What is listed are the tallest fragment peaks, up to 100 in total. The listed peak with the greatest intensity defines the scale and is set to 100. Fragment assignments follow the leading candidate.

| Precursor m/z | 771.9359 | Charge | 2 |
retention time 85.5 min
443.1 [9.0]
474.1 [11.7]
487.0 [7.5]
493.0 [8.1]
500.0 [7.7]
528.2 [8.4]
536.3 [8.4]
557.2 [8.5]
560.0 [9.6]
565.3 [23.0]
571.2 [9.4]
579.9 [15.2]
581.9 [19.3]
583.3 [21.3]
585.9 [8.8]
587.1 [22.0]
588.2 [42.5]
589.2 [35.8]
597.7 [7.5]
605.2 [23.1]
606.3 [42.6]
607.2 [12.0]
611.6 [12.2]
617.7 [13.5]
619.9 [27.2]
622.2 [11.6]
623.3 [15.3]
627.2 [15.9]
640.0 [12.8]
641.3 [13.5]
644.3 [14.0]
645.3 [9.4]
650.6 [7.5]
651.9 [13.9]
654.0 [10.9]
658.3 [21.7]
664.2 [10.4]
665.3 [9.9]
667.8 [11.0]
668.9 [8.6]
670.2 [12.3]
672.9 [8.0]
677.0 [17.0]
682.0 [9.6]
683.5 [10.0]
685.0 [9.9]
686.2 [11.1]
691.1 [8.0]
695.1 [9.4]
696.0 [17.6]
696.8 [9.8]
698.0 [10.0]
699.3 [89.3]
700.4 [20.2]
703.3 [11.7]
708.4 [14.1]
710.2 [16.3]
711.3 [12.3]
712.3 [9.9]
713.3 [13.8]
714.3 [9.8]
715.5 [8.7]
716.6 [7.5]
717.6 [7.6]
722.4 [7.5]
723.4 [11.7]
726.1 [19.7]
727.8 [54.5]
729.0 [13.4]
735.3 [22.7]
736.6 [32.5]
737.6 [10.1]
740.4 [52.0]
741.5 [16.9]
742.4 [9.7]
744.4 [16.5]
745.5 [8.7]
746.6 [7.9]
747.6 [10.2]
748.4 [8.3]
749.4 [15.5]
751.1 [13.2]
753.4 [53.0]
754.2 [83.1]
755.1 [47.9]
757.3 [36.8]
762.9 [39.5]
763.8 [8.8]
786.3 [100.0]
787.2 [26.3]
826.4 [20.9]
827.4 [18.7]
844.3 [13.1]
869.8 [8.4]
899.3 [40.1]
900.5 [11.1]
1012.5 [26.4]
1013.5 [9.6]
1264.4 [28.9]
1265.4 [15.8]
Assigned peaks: {"487.0": "y4+", "699.3": "y6+", "786.3": "y7+", "899.3": "y8+", "1012.5": "y9+", "672.9": "y12++", "722.4": "y13++", "644.3": "b6+", "757.3": "b7+", "627.2": "b6-NH3+", "740.4": "b7-NH3+", "826.4": "b8-H2O+", "762.9": "prec-H2O++", "700.4": "y6+ 13C", "741.5": "b7-NH3+ 13C", "787.2": "y7+ 13C", "900.5": "y8+ 13C", "1013.5": "y9+ 13C"}
Top candidate: VVANFLLSPDAQLR [0.99]
Mods: none
Elemental formula: C70H115N19O20
Theoretical neutral mass: 1541.8566 Da
Share of listed intensity explained: 29%
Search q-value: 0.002
Protein: Protein YnjB (ynjB, P76223)
Residues whose order the peaks leave open: A3-F5, P9-D10, A11-R14

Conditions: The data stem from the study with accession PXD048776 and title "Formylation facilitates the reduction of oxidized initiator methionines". The material is from Escherichia coli. Sample details: method: C18 nanoLC, Orbitrap Fusion Lumos, positive mode, DDA CID. The peptides come from proteins digested with trypsin. Peptides were fragmented with CID. Expect fragment mass errors of up to 0.5 m/z.